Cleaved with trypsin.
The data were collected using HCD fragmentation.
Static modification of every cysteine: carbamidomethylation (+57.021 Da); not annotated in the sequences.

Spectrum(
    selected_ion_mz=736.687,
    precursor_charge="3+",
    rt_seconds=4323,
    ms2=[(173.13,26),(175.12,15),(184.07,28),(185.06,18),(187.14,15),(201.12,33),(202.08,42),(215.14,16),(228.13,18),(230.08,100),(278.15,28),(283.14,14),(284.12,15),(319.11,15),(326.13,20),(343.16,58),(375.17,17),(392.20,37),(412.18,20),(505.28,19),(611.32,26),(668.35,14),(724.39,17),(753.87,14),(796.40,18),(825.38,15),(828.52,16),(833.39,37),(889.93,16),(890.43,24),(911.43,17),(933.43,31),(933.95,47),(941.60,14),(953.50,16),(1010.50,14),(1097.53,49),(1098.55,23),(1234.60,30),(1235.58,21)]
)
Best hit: NDLSICGTLHSVDQYLNMK - high, 99%
Elemental formula: C93H150N26O32S2
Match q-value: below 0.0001
Peak annotations: internal LS-CO (173.13), internal TL-CO (187.14), internal LS (201.12), a2+ (202.08), internal TL (215.14), internal LN (228.13), b2+ (230.08), y2+ (278.15), internal CGT (319.11), b3-NH3+ (326.13), b3+ (343.16), y3-NH3+ (375.17), y3+ (392.20), b4-H2O+ (412.18), y4+ (505.28), y5+ (668.35), y6+ (796.40), y14++ (833.39), y15++ (889.93), y15++ isotope (890.43), y7+ (911.43), y8+ (1010.50), y9+ (1097.53), y10+ (1234.60)